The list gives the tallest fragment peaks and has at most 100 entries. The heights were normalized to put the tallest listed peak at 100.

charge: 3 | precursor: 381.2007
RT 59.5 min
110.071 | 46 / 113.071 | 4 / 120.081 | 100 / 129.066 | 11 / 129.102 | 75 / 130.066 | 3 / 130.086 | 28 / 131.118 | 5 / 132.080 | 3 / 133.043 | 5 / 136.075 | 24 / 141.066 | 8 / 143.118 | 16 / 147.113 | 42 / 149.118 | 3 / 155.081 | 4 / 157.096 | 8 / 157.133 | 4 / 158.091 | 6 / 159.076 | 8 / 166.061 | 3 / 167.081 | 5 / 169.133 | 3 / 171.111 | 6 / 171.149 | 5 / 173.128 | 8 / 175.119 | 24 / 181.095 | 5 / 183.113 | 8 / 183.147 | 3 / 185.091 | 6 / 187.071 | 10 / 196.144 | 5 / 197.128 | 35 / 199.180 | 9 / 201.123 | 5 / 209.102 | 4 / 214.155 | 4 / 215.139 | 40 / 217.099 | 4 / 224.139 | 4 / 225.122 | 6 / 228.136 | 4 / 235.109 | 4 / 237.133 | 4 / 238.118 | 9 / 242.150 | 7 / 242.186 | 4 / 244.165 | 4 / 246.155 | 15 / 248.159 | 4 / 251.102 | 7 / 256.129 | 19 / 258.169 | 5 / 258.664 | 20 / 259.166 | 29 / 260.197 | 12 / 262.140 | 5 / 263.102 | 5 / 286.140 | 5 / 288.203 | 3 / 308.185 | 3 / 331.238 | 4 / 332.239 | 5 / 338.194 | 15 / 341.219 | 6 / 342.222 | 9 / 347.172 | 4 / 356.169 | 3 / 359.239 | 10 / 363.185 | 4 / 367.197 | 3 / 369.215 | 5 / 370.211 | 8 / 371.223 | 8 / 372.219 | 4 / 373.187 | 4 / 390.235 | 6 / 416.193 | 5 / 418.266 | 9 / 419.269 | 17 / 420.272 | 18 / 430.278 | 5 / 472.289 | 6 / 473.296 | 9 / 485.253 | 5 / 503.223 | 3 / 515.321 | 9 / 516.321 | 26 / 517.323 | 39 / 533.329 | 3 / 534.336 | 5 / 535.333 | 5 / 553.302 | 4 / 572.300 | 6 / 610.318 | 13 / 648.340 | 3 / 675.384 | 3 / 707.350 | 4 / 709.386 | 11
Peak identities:
| m/z | ion |
|---|---|
| 147.113 | y1+ |
| 262.140 | y2+ |
| 390.235 | y3+ |
| 553.302 | y4+ |
| 610.318 | y5+ |
| 709.386 | y6+ |
| 263.102 | b2+ |
| 129.102 | y1-H2O+ |
| 130.086 | y1-NH3+ |
| 235.109 | a2+ |
| 286.140 | int. DAV |
| 120.081 | F immonium |
| 136.075 | Y immonium |
Assignment: FDAVVGYKDK
Posterior probability: 99%
Molecular formula: C53H80N12O16
Calculated mass: 1140.5815 Da
Bond coverage: 7 of 9
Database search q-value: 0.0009
Protein: Estradiol 17-beta-dehydrogenase 11 (Hsd17b11, Q9EQ06)
Position in protein: 289-298
Organism: Mus musculus

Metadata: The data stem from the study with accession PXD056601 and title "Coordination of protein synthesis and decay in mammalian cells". The sample derives from Mus musculus. The proteins were cleaved with trypsin. Acquired on Orbitrap Exploris 480 with HCD.